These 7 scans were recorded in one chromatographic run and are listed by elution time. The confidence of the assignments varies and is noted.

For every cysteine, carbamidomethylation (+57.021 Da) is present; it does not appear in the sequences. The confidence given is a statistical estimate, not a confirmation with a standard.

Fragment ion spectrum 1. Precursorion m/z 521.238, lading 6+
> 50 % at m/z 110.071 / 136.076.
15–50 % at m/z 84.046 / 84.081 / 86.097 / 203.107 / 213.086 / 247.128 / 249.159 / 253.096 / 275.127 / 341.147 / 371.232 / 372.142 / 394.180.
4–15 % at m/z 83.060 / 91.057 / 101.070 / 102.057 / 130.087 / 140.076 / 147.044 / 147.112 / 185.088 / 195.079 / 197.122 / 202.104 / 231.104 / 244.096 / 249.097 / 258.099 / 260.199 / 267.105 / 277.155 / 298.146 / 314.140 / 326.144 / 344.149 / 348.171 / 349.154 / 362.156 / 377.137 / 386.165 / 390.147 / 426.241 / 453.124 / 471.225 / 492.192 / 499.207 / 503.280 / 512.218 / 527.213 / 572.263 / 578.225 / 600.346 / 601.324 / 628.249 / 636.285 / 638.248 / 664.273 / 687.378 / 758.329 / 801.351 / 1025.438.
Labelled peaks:
y1+ 147.112
y2+ 260.199
y4+ 503.280
y5+ 600.346
y6+ 687.378
b2+ 277.155
y1-NH3+ 130.087
y3-NH3+ 371.232
a2+ 249.159
PDQ internal 341.147
HSH-H2O internal 344.149
HSH internal 362.156
HHHD internal 527.213
imm E-H2O 84.046
imm K-NH3 84.081
imm L/I 86.097
imm Q 101.070
imm E 102.057
imm H 110.071
imm Y 136.076
Possible sequences:
- YLTEDASEHSHHHHHDHHEVSPDQIK (weak, 60%)

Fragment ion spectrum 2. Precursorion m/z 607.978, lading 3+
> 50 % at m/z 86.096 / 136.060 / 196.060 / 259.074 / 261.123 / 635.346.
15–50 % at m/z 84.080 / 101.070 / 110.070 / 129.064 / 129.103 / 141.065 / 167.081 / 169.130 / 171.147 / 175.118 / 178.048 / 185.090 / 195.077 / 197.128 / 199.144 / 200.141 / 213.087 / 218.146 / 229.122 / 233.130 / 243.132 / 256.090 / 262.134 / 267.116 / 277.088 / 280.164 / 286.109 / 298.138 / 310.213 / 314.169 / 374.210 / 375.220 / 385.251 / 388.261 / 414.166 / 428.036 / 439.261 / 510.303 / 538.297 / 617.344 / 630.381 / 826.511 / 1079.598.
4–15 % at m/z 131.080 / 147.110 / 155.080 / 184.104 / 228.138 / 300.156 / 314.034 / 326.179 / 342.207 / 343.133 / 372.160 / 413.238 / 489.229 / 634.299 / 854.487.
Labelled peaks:
y1+ 147.110
y2+ 262.134
y3+ 375.220
y4+ 538.297
y5+ 635.346
b2+ 129.064
y1-H2O+ 129.103
y4-NH3++ 261.123
y5-H2O+ 617.344
b14-NH3++ 634.299
a2+ 101.070
imm K-NH3 84.080
imm L/I 86.096
Possible sequences:
- AGAGTDSAIDSLKPYLDK (strong, 90%)

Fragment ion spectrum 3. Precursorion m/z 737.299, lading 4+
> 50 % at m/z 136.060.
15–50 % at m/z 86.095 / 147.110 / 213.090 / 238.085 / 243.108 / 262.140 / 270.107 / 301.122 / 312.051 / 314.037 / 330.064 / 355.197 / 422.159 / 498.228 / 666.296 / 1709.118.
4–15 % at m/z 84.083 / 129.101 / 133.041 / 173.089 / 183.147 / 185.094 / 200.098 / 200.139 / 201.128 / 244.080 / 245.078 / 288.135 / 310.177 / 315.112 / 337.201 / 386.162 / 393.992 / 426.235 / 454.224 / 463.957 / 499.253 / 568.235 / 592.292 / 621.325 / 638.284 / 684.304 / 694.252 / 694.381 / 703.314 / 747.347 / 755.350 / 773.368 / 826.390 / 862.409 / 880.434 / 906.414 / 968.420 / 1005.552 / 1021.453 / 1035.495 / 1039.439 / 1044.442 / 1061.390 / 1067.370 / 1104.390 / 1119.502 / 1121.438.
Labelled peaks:
y1+ 147.110
y2+ 262.140
y3+ 422.159
y5+ 592.292
y8+ 906.414
b2+ 301.122
b9+ 1104.390
y1-H2O+ 129.101
y5-NH3++ 288.135
y6-NH3+ 703.314
y7-H2O+ 773.368
imm K-NH3 84.083
imm L/I 86.095
imm C(cam) 133.041
Possible sequences:
- NWEEDDGEEYCTAAADLADAQAVCDK (strong, 90%)

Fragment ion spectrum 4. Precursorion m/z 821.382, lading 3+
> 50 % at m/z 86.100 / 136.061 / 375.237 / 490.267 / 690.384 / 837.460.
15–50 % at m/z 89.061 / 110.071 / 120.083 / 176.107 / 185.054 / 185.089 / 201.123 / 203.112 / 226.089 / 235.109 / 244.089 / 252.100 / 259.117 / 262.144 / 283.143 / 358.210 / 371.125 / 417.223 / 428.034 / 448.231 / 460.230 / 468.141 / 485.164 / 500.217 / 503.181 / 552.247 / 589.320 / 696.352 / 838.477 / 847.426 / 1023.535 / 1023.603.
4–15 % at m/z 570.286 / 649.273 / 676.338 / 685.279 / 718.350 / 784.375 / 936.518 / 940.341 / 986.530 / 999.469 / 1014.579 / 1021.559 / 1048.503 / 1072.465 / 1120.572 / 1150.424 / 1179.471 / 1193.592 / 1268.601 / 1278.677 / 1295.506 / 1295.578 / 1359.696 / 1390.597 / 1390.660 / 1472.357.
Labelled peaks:
y2+ 262.144
y3+ 375.237
y4+ 490.267
y5+ 589.320
y6+ 690.384
y7+ 837.460
y8+ 936.518
y9+ 1023.535
b2+ 244.089
b5+ 503.181
y3-NH3+ 358.210
y8-NH3++ 460.230
y10-NH3+ 1120.572
y12-NH3+ 1278.677
b2-H2O+ 226.089
b5-H2O+ 485.164
b7-H2O+ 685.279
b11-NH3+ 1150.424
SI internal 201.123
SF internal 235.109
imm F 120.083
y7+ isotope 838.477
Possible sequences:
- NEDGSISFSTEGTNSVFTVDLSR (strong, 90%)

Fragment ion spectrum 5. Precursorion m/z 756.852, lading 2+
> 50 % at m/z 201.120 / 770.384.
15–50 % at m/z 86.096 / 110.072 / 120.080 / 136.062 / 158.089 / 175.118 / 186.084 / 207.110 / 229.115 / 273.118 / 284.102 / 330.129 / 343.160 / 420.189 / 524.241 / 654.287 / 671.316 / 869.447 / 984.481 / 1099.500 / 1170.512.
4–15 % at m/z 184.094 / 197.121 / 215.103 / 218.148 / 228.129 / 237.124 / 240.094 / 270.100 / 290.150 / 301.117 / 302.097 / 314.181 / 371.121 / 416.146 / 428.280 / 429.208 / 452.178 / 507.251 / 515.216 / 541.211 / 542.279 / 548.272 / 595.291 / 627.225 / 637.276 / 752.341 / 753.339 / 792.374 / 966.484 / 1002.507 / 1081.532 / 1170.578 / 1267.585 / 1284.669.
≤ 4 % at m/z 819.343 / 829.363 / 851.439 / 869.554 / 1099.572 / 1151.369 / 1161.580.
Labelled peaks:
y1+ 175.118
y2+ 290.150
y4+ 524.241
y5+ 671.316
y6+ 770.384
y7+ 869.447
y8+ 984.481
y9+ 1099.500
y10+ 1170.512
b2+ 229.115
b3+ 343.160
y1-NH3+ 158.089
y2-NH3+ 273.118
y3-NH3+ 420.189
y5-NH3+ 654.287
y6-NH3+ 753.339
y7-H2O+ 851.439
y8-H2O+ 966.484
y11-NH3+ 1267.585
b6-NH3+ 627.225
a2+ 201.120
NA internal 186.084
DV internal 215.103
NAD internal 301.117
ADD internal 302.097
DDV internal 330.129
NADD internal 416.146
imm L/I 86.096
imm F 120.080
Possible sequences:
- DLNADDVVFSFDR (very strong, 99%)

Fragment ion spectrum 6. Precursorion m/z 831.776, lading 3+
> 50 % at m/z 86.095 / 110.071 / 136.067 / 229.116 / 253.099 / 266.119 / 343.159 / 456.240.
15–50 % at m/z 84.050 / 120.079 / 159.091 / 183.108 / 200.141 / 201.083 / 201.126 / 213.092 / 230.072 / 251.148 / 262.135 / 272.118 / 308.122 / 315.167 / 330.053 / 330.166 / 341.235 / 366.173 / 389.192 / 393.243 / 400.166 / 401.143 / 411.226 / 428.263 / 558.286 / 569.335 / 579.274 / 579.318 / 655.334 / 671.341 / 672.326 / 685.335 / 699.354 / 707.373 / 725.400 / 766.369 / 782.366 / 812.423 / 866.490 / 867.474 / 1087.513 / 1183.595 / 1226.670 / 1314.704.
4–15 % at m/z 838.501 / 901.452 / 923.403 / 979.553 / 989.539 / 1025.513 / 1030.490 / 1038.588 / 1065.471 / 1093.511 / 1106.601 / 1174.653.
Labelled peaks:
y2+ 262.135
y6+ 725.400
y7+ 838.501
y9+ 1038.588
y11+ 1226.670
b2+ 229.116
b3+ 343.159
b4+ 456.240
b5+ 569.335
y6-H2O+ 707.373
y7-NH3++ 411.226
a2+ 201.126
a3+ 315.167
DHL internal 366.173
imm L/I 86.095
imm H 110.071
imm F 120.079
imm W 159.091
Possible sequences:
- LDNIIWFDHLSTTVIHQVVDK (strong, 90%)

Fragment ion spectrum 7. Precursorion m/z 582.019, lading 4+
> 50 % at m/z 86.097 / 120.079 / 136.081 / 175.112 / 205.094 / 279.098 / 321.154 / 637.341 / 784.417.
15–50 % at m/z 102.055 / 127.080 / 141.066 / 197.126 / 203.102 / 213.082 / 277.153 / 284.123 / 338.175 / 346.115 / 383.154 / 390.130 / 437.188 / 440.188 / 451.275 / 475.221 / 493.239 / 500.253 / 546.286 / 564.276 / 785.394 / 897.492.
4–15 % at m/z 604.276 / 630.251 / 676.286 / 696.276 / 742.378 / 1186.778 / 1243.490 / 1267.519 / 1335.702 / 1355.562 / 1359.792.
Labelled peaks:
y1+ 175.112
y2+ 338.175
y3+ 451.275
y5+ 637.341
y6+ 784.417
y7+ 897.492
b2+ 279.098
b4+ 493.239
y2-NH3+ 321.154
b4-H2O+ 475.221
b5-H2O+ 604.276
a1+ 136.081
imm L/I 86.097
imm E 102.055
imm F 120.079
Possible sequences:
- YDLTEDASTETAMLFGELYR (strong, 90%)

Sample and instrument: Phosphopeptide enrichment by HAMMOC (hydroxy acid-modified metal oxide chromatography) followed by LC-MS/MS; some runs analyse a precipitate fraction. Proteins were digested with trypsin.